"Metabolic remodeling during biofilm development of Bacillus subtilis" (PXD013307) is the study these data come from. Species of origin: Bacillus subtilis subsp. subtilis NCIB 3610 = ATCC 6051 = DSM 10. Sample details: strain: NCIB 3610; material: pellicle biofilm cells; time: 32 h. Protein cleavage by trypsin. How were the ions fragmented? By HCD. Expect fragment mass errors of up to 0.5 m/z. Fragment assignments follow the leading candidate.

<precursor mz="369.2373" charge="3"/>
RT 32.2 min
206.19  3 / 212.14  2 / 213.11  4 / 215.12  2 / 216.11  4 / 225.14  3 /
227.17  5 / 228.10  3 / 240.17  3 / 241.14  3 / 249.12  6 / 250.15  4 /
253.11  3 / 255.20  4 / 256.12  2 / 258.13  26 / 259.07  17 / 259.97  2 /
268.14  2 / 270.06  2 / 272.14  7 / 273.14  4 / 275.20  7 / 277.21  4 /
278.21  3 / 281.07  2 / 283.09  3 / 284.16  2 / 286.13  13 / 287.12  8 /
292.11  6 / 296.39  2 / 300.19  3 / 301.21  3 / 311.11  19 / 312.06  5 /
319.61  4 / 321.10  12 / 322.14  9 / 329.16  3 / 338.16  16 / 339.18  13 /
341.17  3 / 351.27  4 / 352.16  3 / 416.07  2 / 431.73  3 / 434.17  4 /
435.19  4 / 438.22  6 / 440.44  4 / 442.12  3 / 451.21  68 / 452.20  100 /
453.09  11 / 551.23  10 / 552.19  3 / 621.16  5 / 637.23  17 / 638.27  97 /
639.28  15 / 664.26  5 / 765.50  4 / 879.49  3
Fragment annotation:
m/z 275.20: y2 +KK
m/z 438.22: y3 +Y
m/z 551.23: y4 +L
m/z 765.50: y6 +TI
m/z 879.49: y7 +N
m/z 227.17: b2 +LI
m/z 341.17: b3 +N
m/z 258.13: y2-NH3
m/z 552.19: y4+i
Candidate: LINTILYKK
Probability correct: 90%
Bond coverage: 5 of 8 | Observed mass: 1104.690 Da